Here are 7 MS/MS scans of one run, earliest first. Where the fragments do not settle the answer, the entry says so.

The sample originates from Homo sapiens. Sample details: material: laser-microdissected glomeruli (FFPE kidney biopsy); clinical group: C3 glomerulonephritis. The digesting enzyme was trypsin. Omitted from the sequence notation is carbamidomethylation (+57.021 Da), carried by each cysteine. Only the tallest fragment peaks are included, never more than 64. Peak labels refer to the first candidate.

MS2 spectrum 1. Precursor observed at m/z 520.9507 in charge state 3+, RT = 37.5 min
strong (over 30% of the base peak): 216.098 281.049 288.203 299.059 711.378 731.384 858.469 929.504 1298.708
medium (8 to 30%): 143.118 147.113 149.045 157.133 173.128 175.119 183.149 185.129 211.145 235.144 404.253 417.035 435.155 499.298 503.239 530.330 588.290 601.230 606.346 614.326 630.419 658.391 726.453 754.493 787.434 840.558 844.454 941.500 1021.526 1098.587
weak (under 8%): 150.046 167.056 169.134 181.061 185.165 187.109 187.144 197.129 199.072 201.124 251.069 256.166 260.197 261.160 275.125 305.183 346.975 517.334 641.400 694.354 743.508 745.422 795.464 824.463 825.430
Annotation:
y1 +R	175.12
y5	641.40
y6 +L	754.49
y9 +NDD	1098.59
y10 2+ +L	606.35
y11 +S	1298.71
y12 2+ +Y	731.38
a2	235.14
imm. K(ac)	143.12
Peptide candidates:
- VYSLNDDLKPAK[Acetyl]R 0.50
- VYSLNDDLK[Acetyl]PAKR 0.40

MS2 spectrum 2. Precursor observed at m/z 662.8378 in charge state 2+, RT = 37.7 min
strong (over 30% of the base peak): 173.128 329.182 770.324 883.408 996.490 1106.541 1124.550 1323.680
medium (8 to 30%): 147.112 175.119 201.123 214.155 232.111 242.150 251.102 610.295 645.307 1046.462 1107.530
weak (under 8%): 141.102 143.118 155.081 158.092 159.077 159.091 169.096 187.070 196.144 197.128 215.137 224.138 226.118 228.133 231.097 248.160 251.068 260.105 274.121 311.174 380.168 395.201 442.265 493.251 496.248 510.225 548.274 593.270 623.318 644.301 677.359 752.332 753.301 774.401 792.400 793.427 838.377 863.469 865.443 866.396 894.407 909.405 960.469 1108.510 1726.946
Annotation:
y1 +R	175.12
y3 +GY	395.20
y4 +T	496.25
y5 +N	610.30
y6 +C	770.32
y7 +I	883.41
y8 +I	996.49
y9 +Q	1124.55
b2 +TV	201.12
b3 +Q	329.18
b4 +I	442.27
y1-NH3	158.09
y5-NH3	593.27
y6-NH3	753.30
y9-H2O	1106.54
y9-NH3	1107.53
b3-H2O	311.17
a2	173.13
int TG	159.08
int QI-CO	214.16
int VQ	228.13
int QI	242.15
int IC	274.12
Peptide candidates:
- TVQIICNTGYR 0.99
Modified residues: only the fixed ones | Theoretical neutral mass: 1323.6605 Da | Error: +0.4 ppm | Cleavage: one end was not made by the enzyme

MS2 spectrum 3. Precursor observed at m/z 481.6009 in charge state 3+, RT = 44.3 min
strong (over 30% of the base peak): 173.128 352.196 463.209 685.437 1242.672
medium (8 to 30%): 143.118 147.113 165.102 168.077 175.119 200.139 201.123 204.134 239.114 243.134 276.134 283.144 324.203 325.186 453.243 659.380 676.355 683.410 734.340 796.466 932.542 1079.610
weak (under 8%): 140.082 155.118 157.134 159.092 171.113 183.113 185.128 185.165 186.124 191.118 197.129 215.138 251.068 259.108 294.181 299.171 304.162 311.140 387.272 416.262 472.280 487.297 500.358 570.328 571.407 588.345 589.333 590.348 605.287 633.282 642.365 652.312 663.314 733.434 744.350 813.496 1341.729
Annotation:
y1 +K	147.11
y2 +G	204.13
y6	590.35
y9 +AEK[Methyl]	932.54
y10 +F	1079.61
y11 +Y	1242.67
y12 +V	1341.73
b2 +TV	201.12
y2-H2O	186.12
b2-H2O	183.11
a2	173.13
Peptide candidates:
- TVYFAEK[Methyl]VSSLGK 0.75
- TVYFAE[Methyl]KVSSLGK 0.10

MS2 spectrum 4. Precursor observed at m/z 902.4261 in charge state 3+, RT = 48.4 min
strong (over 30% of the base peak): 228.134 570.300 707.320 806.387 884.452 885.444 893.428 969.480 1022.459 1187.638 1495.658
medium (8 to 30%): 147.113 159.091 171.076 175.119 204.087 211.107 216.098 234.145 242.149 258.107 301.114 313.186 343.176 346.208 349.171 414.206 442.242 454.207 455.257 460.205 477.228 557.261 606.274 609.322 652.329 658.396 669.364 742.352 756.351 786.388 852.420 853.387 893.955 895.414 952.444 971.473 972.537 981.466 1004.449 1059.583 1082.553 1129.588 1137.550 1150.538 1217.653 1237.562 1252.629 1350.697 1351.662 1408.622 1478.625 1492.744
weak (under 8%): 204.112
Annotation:
y1 +K	147.11
y2 +S	234.15
y3 +D	349.17
y4 +Q	477.23
y5 +E	606.27
y6 +T	707.32
y7 +V	806.39
y8 +S	893.43
y9 +E	1022.46
y10 +Q	1150.54
y11 +S	1237.56
y13 +GN	1408.62
y14 +S	1495.66
b2 +VQ	228.13
b3 +W	414.21
b4 +K[Formyl]	570.30
b5 +V	669.36
b8 +DNA	969.48
b9 +L	1082.55
y4-NH3	460.21
y9-H2O	1004.45
y14-NH3	1478.63
y17-H2O 2+	895.41
y21-H2O 2+	1137.55
b2-NH3	211.11
b8-NH3	952.44
int QS	216.10
int LQ	242.15
int QE	258.11
int DNA	301.11
int ALQ	313.19
int WK[Formyl]	343.18
int WK[Formyl]V	442.24
imm. W	159.09
Peptide candidates:
- VQWK[Formyl]VDNALQSGNSQESVTEQDSK 0.90
Modified residues: formylation on K4 | Theoretical neutral mass: 2704.2576 Da | Error: -0.4 ppm

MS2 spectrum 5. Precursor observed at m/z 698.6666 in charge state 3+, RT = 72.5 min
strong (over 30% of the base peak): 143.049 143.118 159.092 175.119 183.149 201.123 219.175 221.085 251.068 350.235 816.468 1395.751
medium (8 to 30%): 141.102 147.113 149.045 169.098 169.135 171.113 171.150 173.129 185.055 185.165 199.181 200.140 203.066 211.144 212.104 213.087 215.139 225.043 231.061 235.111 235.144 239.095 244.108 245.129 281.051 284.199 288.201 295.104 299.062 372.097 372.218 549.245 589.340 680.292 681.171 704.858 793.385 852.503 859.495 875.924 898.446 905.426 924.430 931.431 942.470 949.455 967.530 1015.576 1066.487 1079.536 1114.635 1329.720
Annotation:
y1 +R	175.12
y4 +NEM	549.25
y5 +M	680.29
y6 +L	793.39
y12 2+	704.86
y15 2+ +ENV	875.92
b2 +DD	231.06
a2	203.07
Peptide candidates:
- DDLENVK[Methyl]SLGTDLMNEMR 0.30

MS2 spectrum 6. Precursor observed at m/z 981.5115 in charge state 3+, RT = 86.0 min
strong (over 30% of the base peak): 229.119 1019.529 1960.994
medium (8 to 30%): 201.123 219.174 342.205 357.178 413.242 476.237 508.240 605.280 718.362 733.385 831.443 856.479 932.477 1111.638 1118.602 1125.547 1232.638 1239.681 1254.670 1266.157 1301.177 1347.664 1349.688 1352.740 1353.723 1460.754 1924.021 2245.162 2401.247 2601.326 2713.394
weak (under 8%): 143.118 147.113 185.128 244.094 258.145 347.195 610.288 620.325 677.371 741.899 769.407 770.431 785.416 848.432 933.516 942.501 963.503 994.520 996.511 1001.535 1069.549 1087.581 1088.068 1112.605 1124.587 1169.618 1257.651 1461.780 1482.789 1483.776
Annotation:
y1 +K	147.11
y3 +AE	347.20
y4 +E	476.24
y5 +E	605.28
y6 +L	718.36
y7 +L	831.44
y8 +T	932.48
y9 +S	1019.53
y10 +V	1118.60
y11 +N	1232.64
y12 +D	1347.66
y13 +L	1460.75
y21	2401.25
y23 +AE	2601.33
y23 2+	1301.18
b2 +VE	229.12
b3 +L	342.21
b4 +A	413.24
b10	1111.64
b11 +Q	1239.68
b12 +N	1353.72
b12 2+	677.37
b13 +E	1482.79
b13 2+	741.90
b17	1924.02
b21 2+	1169.62
y2-H2O	258.15
y9-H2O	1001.54
b13-NH3 2+	733.39
a2	201.12
int LA	185.13
int NE	244.09
int NEL	357.18
imm. K(ac)	143.12
Peptide candidates:
- VELAEK[Acetyl]ASKLQNELDNVSTLLEEAEK 0.60
- VELAEKASK[Acetyl]LQNELDNVSTLLEEAEK 0.30

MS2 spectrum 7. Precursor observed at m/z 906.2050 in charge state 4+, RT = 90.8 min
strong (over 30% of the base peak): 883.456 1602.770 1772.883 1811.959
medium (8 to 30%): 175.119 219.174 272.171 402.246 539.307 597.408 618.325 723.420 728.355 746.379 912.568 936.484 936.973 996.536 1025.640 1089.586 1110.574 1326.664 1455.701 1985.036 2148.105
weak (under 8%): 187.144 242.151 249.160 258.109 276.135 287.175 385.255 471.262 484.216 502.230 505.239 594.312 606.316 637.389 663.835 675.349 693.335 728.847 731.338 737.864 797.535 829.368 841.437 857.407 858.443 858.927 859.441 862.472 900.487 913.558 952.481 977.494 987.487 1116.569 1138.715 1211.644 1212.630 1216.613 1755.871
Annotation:
y1 +R	175.12
y3 +AK[Formyl]	402.25
y4 +H	539.31
y6 +AI	723.42
y7 +C	883.46
y8 +L	996.54
y9 +N	1110.57
y10 +T	1211.64
y10 2+	606.32
y11 +D	1326.66
y11 2+	663.84
y12 +E	1455.70
y12 2+	728.36
y13 +F	1602.77
y14 2+ +L	858.44
y15 +G	1772.88
y16 2+ +V	936.48
y17 +L	1985.04
y18 +Y	2148.11
b2 +FQ	276.14
b5 +SAA	505.24
b6 +I	618.33
b7 +G	675.35
b8 +A	746.38
b11 +LQE	1116.57
y15-NH3	1755.87
int LQ	242.15
int QE	258.11
Peptide candidates:
- FQSAAIGALQEASEAYLVGLFEDTNLCAIHAK[Formyl]R 0.90
Modified residues: formylation on K32 | Theoretical neutral mass: 3620.7933 Da | Error: -0.7 ppm